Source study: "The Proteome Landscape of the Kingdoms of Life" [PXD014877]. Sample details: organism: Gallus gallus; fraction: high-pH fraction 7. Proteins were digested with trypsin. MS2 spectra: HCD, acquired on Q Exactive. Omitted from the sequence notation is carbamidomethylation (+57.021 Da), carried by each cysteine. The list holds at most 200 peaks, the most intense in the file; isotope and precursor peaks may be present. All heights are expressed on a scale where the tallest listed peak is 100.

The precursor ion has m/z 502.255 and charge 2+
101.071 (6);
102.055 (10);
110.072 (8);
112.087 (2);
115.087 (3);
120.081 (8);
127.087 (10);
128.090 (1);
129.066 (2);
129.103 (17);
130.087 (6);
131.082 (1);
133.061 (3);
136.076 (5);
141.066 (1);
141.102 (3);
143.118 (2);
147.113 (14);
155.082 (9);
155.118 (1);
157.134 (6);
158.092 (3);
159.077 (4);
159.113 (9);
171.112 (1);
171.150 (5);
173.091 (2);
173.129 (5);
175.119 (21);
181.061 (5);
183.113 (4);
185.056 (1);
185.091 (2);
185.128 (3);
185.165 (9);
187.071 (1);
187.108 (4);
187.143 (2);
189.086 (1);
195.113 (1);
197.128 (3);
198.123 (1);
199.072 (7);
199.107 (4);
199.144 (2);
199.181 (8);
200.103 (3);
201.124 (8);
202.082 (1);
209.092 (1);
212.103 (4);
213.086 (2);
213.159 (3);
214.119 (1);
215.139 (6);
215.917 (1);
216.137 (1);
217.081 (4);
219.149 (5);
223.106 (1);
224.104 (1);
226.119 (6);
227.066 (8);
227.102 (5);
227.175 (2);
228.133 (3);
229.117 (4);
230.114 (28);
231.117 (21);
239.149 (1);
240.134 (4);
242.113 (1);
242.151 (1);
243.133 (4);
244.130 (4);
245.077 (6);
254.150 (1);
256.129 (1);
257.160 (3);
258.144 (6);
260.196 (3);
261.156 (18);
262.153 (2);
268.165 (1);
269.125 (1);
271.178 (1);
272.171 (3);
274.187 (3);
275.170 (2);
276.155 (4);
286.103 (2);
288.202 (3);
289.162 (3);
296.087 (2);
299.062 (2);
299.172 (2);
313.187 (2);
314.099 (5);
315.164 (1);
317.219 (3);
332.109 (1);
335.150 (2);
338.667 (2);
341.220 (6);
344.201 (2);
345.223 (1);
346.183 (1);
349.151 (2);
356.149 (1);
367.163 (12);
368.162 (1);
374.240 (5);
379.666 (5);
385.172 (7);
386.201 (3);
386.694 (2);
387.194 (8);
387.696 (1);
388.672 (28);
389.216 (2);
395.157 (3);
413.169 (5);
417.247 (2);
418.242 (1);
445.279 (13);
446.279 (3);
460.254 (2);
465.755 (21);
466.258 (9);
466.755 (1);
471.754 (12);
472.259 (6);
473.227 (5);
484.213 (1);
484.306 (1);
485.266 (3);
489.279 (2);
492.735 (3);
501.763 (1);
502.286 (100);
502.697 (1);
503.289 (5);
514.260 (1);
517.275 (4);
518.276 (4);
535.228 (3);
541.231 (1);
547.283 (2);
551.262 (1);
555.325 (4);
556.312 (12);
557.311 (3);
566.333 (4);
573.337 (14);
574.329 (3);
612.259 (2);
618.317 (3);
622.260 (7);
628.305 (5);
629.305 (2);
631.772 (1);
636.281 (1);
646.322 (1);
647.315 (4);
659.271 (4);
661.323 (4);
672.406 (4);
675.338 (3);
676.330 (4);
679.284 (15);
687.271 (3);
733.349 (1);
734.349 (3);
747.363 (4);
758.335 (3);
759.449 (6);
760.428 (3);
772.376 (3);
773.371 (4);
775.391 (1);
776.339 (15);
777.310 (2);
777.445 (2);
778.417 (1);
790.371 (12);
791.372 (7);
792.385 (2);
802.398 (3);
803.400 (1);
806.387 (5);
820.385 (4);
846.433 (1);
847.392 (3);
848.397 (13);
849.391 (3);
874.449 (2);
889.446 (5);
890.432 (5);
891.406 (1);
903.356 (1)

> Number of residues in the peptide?
The peptide is 9 residues long.

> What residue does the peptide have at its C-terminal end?
K, that is, lysine.

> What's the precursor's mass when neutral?
1002.495 Da = 2 × (m/z − 1.00728).

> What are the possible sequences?
1. EDSVQAINK, secure

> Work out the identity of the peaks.
261.156 = y2; 129.103 = y1-H2O; 147.113 = y1; 573.337 = y5; 445.279 = y4; 556.312 = y5-NH3; 102.055 = a1; 227.066 = b2-H2O; 130.087 = y1-NH3; 101.071 = immonium Q; 245.077 = b2; 314.099 = b3-H2O; 413.169 = b4-H2O; 374.240 = y3; 217.081 = a2; 672.406 = y6; 244.130 = y2-NH3; 557.311 = y5-NH3 iso1; 446.279 = y4 iso1; 313.187 = internal QAI; 612.259 = b6-H2O; 299.172 = internal VQA; 541.231 = b5-H2O; 332.109 = b3; 315.164 = internal SVQ